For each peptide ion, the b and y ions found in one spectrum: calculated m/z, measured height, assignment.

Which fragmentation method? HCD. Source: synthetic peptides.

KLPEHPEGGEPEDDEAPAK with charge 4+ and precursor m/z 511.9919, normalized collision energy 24
147.113; 360 "y1"
242.186; 365 "b2"
315.203; 1328 "y3"
315.658; 358 "y6++"
358.845; 192 "b10+++"
373.172; 486 "y7++"
386.240; 1349 "y4"
391.196; 181 "b11+++"
434.210; 377 "b12+++"
473.243; 615 "b9++"
486.219; 951 "y9++"
515.282; 1165 "y5"
537.764; 9999 "b10++"
586.291; 2568 "b11++"
605.341; 453 "b5"
630.309; 1669 "y6"
650.812; 1144 "b12++"
708.326; 384 "b13++"
745.336; 3452 "y7"
874.379; 176 "y8"
1074.521; 201 "b10"

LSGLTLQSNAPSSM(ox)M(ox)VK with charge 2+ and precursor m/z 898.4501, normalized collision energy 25
147.113; 606 "y1"
201.123; 353 "b2"
246.181; 576 "y2"
258.145; 1504 "b3"
371.229; 1124 "b4"
393.217; 588 "y3"
472.277; 2585 "b5"
540.252; 580 "y4"
585.361; 1584 "b6"
606.273; 330 "y11++"
627.284; 781 "y5"
662.815; 437 "y12++"
714.316; 388 "y6"
798.392; 751 "y15++"
800.451; 527 "b8"
811.369; 9999 "y7"
882.406; 2907 "y8"
914.494; 482 "b9"
985.531; 2252 "b10"
996.449; 2335 "y9"
1083.481; 5756 "y10"
1211.539; 3012 "y11"
1324.624; 1887 "y12"
1425.671; 1321 "y13"

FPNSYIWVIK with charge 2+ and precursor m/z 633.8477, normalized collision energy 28
147.113; 1237 "y1"
245.128; 1158 "b2"
260.197; 1273 "y2"
359.171; 365 "b3"
359.265; 497 "y3"
446.203; 383 "b4"
511.787; 167 "y8++"
545.345; 1017 "y4"
560.313; 9999 "y9++"
609.267; 195 "b5"
658.429; 914 "y5"
722.351; 413 "b6"
821.492; 933 "y6"
908.524; 1566 "y7"
1007.499; 714 "b8"
1022.567; 3174 "y8"
1119.620; 685 "y9"

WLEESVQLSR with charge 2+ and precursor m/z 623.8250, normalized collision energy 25
175.119; 416 "y1"
262.151; 1367 "y2"
300.171; 5097 "b2"
301.685; 10 "y5++"
345.201; 21 "y6++"
375.235; 1288 "y3"
409.722; 13 "y7++"
429.213; 1296 "b3"
474.243; 173 "y8++"
503.294; 2315 "y4"
530.785; 220 "y9++"
558.256; 529 "b4"
602.362; 1417 "y5"
645.288; 167 "b5"
689.394; 2741 "y6"
744.356; 108 "b6"
818.437; 2966 "y7"
872.415; 89 "b7"
947.479; 9999 "y8"
985.499; 81 "b8"
1060.563; 1763 "y9"
1072.531; 18 "b9"

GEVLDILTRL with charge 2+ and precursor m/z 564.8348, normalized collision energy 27
132.102; 150 "y1"
187.071; 3581 "b2"
286.140; 5268 "b3"
288.203; 624 "y2"
308.213; 62 "y5++"
389.251; 1878 "y3"
399.224; 782 "b4"
422.269; 133 "y7++"
471.803; 210 "y8++"
499.287; 106 "b9++"
502.335; 3735 "y4"
514.251; 943 "b5"
615.419; 3164 "y5"
627.335; 633 "b6"
730.446; 9999 "y6"
740.419; 186 "b7"
841.467; 65 "b8"
843.530; 7529 "y7"
942.598; 1970 "y8"
997.568; 326 "b9"

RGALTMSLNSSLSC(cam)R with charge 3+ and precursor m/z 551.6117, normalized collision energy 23
175.119; 2086 "y1"
335.150; 1254 "y2"
359.189; 3676 "b7++"
422.182; 8378 "y3"
472.753; 1474 "b9++"
516.269; 6044 "b10++"
535.266; 7782 "y4"
622.298; 8603 "y5"
630.339; 6113 "b6"
709.330; 9628 "y6"
717.371; 9389 "b7"
823.373; 9008 "y7"
830.455; 9999 "b8"

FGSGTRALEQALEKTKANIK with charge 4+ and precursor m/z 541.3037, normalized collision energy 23
147.113; 506 "y1"
205.097; 2439 "b2"
260.197; 178 "y2"
292.129; 377 "b3"
337.713; 105 "y6++"
401.761; 147 "y7++"
415.250; 153 "y11+++"
458.265; 109 "y12+++"
460.235; 293 "b9++"
524.265; 330 "b10++"
558.343; 593 "y10++"
605.355; 302 "y16+++"
622.372; 553 "y11++"
624.362; 1832 "y17+++"
635.006; 242 "b18+++"
653.372; 9291 "y18+++"
672.380; 9999 "y19+++"
686.893; 366 "y12++"

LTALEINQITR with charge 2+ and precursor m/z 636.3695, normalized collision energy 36
175.119; 1970 "y1"
215.139; 2964 "b2"
276.167; 1495 "y2"
286.176; 1896 "b3"
372.722; 71 "y6++"
389.251; 1136 "y3"
399.260; 401 "b4"
517.309; 1233 "y4"
528.303; 341 "b5"
631.352; 5468 "y5"
744.436; 7734 "y6"
873.479; 9999 "y7"
986.563; 4956 "y8"
1057.600; 6967 "y9"
1158.648; 1594 "y10"

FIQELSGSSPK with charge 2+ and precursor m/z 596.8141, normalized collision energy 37
147.113; 1274 "y1"
244.166; 9999 "y2"
261.160; 2353 "b2"
281.645; 72 "y6++"
331.198; 3481 "y3"
338.187; 175 "y7++"
389.218; 1232 "b3"
418.230; 975 "y4"
466.738; 46 "y9++"
475.251; 3457 "y5"
518.261; 467 "b4"
562.283; 6640 "y6"
631.345; 30 "b5"
675.367; 3735 "y7"
804.410; 3210 "y8"
932.468; 3059 "y9"
1045.552; 243 "y10"

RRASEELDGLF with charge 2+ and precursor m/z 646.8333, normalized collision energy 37
166.086; 2934 "y1"
279.170; 373 "y2"
300.664; 729 "b5++"
365.186; 2524 "b6++"
421.728; 673 "b7++"
479.241; 9999 "b8++"
507.752; 3447 "b9++"
564.294; 527 "b10++"
729.364; 418 "b6"
1014.496; 701 "b9"

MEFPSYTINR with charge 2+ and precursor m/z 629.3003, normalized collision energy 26
175.119; 373 "y1"
261.090; 6708 "b2"
289.162; 116 "y2"
402.246; 239 "y3"
408.159; 1844 "b3"
425.725; 3545 "y7++"
499.259; 4743 "y8++"
503.294; 623 "y4"
666.357; 479 "y5"
753.389; 1349 "y6"
850.442; 9999 "y7"
997.510; 2563 "y8"
1126.553; 364 "y9"

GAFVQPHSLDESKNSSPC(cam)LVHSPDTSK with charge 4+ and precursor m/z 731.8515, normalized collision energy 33
129.066; 730 "b2"
147.113; 1937 "y1"
234.145; 1636 "y2"
276.134; 9999 "b3"
335.193; 3425 "y3"
375.203; 3591 "b4"
386.185; 1457 "y7++"
435.719; 217 "y8++"
450.219; 790 "y4"
503.261; 612 "b5"
504.248; 338 "b14+++"
547.272; 6244 "y5"
572.277; 265 "y10++"
581.949; 281 "y16+++"
620.803; 3259 "y11++"
634.304; 5624 "y6"
664.319; 593 "y12++"
707.835; 720 "y13++"
737.373; 394 "b7"
764.367; 325 "b21+++"
764.857; 638 "y14++"
771.363; 5834 "y7"
775.697; 1125 "y21+++"
799.384; 200 "b15++"
808.048; 1579 "y22+++"
824.405; 374 "b8"
828.904; 487 "y15++"
870.432; 2053 "y8"
872.420; 890 "y16++"
936.941; 528 "y17++"
971.442; 149 "b18++"
983.516; 1059 "y9"
994.455; 586 "y18++"
1050.997; 264 "y19++"
1052.516; 610 "b10"
1094.513; 1417 "y20++"
1143.546; 538 "y10"
1163.042; 199 "y21++"
1181.559; 422 "b11"
1211.569; 337 "y22++"
1240.599; 2717 "y11"
1268.591; 267 "b12"
1327.631; 462 "y12"
1414.663; 585 "y13"
1528.706; 324 "y14"

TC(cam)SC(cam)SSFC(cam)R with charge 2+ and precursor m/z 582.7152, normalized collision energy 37
175.119; 4323 "y1"
262.086; 2168 "b2"
335.150; 515 "y2"
482.218; 1276 "y3"
569.250; 1787 "y4"
656.282; 4624 "y5"
816.313; 4267 "y6"
903.345; 9999 "y7"

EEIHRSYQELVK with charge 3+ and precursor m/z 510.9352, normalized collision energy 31
147.113; 8031 "y1"
246.181; 2058 "y2"
259.092; 2768 "b2"
359.265; 757 "y3"
372.177; 300 "b3"
376.688; 276 "b6++"
458.220; 908 "b7++"
488.308; 617 "y4"
511.785; 7231 "y8++"
522.249; 1124 "b8++"
580.315; 9999 "y9++"
586.770; 4943 "b9++"
616.366; 835 "y5"
636.857; 7104 "y10++"
643.312; 2295 "b10++"
692.846; 527 "b11++"
701.378; 1854 "y11++"
866.462; 515 "y7"
915.432; 322 "b7"